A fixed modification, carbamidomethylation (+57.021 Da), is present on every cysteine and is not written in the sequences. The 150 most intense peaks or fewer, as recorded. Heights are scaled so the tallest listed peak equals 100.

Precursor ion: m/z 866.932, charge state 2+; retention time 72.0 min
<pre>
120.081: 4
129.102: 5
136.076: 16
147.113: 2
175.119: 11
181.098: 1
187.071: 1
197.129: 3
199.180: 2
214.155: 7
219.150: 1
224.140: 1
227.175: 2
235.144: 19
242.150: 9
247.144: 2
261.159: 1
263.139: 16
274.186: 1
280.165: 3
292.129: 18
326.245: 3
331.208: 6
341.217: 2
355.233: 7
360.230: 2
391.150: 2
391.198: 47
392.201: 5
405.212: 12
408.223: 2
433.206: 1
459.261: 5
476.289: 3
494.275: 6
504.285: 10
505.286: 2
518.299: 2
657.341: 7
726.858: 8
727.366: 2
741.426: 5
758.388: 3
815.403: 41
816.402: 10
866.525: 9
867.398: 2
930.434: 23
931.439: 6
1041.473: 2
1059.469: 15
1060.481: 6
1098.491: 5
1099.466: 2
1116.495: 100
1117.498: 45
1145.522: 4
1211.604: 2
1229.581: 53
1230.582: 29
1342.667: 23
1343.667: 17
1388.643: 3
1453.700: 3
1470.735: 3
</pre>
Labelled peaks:
imm. Y	136.08
y1+	175.12
int(GE)	187.07
int(LL-CO)	199.18
int(QL-CO)	214.16
int(LL)	227.18
a2+	235.14
int(QL)	242.15
b2+	263.14
y2+	274.19
int(YQ)	292.13
y3+	331.21
int(QLL)	355.23
b3+	391.20
b3+ isotope	392.20
int(YQL)	405.21
a4+	476.29
y4+	494.28
b4+	504.29
b4+ isotope	505.29
int(YQLL)	518.30
y5+	657.34
y13-H2O++	726.86
y13-H2O++ isotope	727.37
y6+	758.39
y7+	815.40
y7+ isotope	816.40
y8+	930.43
y8+ isotope	931.44
y9-H2O+	1041.47
y9+	1059.47
y9+ isotope	1060.48
y10-H2O+	1098.49
y10-NH3+	1099.47
y10+	1116.50
y10+ isotope	1117.50
y11+	1229.58
y11+ isotope	1230.58
y12+	1342.67
y12+ isotope	1343.67
y13-NH3+	1453.70
y13+	1470.74
Possible identities: {"VYQLLGEDGTYYGVR": "99%"}
Mods: none
Chemical formula: C79H117N19O25
Theoretical neutral mass: 1731.8468 Da
Intensity explained: 90%
Backbone bonds with an ion: 13 of 14
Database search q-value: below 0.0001
Stretches of unproven order: V1-Y2

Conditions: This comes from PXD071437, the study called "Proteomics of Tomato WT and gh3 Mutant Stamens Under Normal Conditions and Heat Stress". The origin of the sample is Solanum lycopersicum. Recorded for this sample: strain: Micro-Tom; material: stamens from 10 mm floral buds. Digestion of the proteins employed trypsin. The experiment used Q Exactive as its mass spectrometer.